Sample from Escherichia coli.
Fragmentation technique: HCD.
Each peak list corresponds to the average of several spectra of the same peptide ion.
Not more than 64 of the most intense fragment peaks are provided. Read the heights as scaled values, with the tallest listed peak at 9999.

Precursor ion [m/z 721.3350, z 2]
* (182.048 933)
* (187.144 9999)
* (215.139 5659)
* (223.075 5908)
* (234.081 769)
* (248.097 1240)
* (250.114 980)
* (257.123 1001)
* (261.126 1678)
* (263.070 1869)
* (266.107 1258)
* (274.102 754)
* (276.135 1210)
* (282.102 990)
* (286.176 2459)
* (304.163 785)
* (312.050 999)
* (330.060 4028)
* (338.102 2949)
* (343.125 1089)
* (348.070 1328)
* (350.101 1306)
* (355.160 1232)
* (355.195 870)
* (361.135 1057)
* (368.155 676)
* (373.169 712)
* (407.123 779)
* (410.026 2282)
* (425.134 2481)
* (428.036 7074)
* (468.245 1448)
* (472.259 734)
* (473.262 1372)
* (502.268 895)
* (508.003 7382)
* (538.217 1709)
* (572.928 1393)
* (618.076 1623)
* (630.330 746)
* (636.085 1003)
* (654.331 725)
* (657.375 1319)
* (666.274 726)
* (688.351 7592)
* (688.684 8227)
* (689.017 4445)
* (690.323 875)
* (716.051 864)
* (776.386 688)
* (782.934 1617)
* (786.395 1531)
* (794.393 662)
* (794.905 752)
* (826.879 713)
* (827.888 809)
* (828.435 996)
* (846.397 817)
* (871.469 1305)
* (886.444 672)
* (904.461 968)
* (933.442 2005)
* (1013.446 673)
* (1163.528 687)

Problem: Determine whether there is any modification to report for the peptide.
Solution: Modified: yes (oxidation on M12).

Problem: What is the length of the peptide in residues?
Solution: Residue count: 13.

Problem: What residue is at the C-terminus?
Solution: G (glycine).

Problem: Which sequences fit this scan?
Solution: TIASFQQQLSDM[Oxidation]G, probability 99%

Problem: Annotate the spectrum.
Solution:
187.144	a2
215.139	b2
223.075	y2
274.102	y3-CH4SO
286.176	b3
338.102	y3
350.101	internal-SDM[Oxidation]
355.195	b4-H2O
361.135	y4-CH4SO
407.123	y4-H2O
425.134	y4
502.268	b5-H2O
538.217	y5
630.330	b6-H2O
666.274	y6
886.444	b8-H2O
1163.528	y11-CH4SO

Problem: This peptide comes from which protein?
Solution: Isocitrate lyase (aceA, P0A9G6), residues 332 to 344.